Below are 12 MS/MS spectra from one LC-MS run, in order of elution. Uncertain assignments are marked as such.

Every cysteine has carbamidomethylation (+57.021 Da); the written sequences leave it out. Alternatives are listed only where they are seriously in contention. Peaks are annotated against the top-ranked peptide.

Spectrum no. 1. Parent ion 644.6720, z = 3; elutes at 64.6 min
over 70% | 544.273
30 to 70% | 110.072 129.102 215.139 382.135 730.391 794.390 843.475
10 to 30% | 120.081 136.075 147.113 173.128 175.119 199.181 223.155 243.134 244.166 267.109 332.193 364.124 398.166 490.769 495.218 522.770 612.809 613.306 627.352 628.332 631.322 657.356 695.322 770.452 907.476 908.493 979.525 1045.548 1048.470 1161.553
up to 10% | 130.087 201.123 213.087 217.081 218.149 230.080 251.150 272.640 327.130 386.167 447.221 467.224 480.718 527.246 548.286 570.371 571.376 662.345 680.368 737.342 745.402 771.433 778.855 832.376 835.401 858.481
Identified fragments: 129.102 y1-H2O, 130.087 y1-NH3, 147.113 y1, 201.123 y2-NH3, 215.139 a2, 218.149 y2, 243.134 b2, 272.640 y5++, 327.130 int(PDN), 332.193 y3, 398.166 int(PDNA), 447.221 y4, 527.246 y5-NH3, 544.273 y5, 657.356 y6, 1048.470 b10, 1161.553 b11
Proposed sequence: LEEDTKTSSGIIIPDNAK with an M+1 precursor (strong)
Mods: none
Monoisotopic mass: 1929.9895 Da
Measured neutral mass: 1930.994 Da (M+1 peak)
Residues whose order the peaks leave open: L1-E2, E3-G10

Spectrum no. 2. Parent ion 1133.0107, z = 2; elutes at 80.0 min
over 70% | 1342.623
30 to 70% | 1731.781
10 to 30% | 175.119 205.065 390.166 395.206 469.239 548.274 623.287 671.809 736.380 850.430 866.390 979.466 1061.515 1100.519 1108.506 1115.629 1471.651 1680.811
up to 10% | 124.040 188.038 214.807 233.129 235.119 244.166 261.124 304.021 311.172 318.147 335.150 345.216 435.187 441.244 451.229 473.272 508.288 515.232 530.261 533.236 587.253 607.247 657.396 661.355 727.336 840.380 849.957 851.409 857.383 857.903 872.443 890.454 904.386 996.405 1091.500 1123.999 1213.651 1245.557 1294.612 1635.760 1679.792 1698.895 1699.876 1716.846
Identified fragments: none
Proposed sequence: none found
Measured neutral mass: 2264.007 Da

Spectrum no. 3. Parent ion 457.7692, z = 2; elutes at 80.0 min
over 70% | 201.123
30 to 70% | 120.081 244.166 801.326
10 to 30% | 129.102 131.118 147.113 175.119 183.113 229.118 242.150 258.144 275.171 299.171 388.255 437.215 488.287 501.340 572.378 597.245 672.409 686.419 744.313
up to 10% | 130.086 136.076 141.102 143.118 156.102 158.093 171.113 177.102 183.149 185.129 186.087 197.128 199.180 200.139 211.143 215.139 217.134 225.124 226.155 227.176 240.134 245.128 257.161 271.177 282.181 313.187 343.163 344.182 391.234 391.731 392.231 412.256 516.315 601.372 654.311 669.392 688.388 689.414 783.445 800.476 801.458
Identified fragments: 129.102 y1-H2O, 130.086 y1-NH3, 147.113 y1, 201.123 a2, 229.118 b2, 257.161 y2-H2O, 258.144 y2-NH3, 275.171 y2, 299.171 int(LNA), 343.163 b3, 388.255 y3, 412.256 int(LNAL), 501.340 y4, 572.378 y5, 669.392 y6-NH3, 686.419 y6
Proposed sequence: DLNALLQK (strong)
Mods: none
Monoisotopic mass: 913.5233 Da
Measured neutral mass: 913.524 Da
Residues whose order the peaks leave open: D1-L2

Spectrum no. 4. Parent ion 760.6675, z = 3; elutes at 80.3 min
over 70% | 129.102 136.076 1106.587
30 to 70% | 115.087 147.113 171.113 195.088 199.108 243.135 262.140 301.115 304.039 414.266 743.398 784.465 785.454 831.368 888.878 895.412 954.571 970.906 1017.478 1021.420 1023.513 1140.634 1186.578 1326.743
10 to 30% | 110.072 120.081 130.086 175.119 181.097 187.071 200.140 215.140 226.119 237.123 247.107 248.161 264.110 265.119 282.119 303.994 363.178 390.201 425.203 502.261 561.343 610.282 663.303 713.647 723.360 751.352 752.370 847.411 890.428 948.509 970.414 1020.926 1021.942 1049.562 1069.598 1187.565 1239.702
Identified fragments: none
Proposed sequence: no reliable match
Measured neutral mass: 2278.981 Da

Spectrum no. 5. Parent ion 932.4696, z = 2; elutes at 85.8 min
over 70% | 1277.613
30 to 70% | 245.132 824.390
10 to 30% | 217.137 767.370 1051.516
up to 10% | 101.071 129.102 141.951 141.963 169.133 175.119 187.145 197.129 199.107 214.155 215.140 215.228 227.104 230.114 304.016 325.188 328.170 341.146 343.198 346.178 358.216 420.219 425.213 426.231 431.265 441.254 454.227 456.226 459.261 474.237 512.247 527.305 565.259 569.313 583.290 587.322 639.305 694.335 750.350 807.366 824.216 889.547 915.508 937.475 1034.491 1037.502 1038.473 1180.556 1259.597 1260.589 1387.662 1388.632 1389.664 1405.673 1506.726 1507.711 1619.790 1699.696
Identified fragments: none
Proposed sequence: not identified
Measured neutral mass: 1862.925 Da

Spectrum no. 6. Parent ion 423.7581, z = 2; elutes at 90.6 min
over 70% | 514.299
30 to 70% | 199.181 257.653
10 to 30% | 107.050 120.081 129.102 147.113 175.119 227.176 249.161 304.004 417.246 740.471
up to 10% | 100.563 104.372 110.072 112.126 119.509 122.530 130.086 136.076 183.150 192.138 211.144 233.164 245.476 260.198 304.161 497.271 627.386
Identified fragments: none
Proposed sequence: no peptide assigned
Measured neutral mass: 845.502 Da

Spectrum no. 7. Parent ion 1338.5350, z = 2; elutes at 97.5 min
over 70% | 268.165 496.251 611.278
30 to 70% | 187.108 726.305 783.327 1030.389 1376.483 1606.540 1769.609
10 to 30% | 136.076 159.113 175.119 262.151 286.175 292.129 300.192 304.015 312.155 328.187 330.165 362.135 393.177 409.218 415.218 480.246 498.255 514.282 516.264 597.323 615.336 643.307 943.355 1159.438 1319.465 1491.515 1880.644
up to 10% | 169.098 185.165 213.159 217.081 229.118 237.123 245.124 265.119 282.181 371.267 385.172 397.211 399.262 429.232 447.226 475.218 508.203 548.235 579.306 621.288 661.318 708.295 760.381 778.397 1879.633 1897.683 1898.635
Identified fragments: none
Proposed sequence: unidentified
Measured neutral mass: 2675.055 Da

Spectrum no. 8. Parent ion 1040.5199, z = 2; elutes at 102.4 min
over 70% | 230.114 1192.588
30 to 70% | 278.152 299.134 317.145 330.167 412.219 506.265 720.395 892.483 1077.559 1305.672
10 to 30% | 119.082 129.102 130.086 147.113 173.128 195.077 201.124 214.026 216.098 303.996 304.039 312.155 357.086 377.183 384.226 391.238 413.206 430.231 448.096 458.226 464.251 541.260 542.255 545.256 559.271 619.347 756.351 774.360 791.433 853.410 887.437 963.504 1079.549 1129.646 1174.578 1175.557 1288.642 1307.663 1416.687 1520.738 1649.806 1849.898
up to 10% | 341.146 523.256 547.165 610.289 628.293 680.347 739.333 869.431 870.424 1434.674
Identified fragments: none
Proposed sequence: unknown
Measured neutral mass: 2079.025 Da

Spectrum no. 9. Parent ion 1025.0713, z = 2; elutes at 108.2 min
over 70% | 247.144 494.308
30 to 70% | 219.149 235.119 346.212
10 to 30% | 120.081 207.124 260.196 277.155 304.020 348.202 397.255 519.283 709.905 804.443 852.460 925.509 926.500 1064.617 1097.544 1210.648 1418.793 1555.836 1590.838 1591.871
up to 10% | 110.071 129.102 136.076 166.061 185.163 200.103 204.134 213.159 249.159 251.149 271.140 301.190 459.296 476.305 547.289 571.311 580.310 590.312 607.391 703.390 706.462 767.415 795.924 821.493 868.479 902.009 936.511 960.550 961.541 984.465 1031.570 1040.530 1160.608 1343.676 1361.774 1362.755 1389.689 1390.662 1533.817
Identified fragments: none
Proposed sequence: no reliable match
Measured neutral mass: 2048.128 Da

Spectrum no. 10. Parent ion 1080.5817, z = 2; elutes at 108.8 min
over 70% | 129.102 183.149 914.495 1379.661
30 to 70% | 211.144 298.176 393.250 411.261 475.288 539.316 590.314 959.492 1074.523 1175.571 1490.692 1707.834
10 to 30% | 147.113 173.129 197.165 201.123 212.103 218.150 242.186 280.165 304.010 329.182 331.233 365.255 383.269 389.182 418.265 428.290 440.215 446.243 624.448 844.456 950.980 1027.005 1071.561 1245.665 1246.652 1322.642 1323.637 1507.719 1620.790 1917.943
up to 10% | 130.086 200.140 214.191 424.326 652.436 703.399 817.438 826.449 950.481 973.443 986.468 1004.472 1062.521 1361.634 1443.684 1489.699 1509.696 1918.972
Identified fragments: none
Proposed sequence: no peptide assigned
Measured neutral mass: 2159.149 Da

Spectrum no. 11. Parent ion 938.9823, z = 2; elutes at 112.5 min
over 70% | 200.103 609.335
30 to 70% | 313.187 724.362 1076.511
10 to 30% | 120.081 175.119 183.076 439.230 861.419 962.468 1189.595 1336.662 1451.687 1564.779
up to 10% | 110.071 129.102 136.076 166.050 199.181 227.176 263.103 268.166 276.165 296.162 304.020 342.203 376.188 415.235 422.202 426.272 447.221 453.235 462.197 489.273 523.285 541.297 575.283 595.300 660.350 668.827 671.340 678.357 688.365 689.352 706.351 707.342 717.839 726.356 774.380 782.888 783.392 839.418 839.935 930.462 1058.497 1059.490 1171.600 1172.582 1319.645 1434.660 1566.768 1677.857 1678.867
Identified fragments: none
Proposed sequence: no peptide assigned
Measured neutral mass: 1875.950 Da

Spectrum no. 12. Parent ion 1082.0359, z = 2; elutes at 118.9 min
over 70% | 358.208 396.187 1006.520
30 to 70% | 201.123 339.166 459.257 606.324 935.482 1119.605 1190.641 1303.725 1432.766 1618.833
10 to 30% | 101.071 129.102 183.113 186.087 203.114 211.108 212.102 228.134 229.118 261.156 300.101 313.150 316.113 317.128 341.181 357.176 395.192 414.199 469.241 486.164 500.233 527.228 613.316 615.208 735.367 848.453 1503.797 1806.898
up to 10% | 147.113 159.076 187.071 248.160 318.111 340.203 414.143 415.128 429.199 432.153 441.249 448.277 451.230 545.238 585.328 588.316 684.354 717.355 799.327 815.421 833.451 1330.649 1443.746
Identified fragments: none
Proposed sequence: unidentified
Measured neutral mass: 2162.057 Da

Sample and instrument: The sample was sourced from Helicobacter cinaedi CCUG 18818 = ATCC BAA-847. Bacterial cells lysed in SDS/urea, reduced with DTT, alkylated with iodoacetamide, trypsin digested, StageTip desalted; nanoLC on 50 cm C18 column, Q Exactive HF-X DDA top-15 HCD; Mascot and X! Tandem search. Conditions of this sample: strain: ATCC BAA-847. The peptides come from proteins digested with trypsin.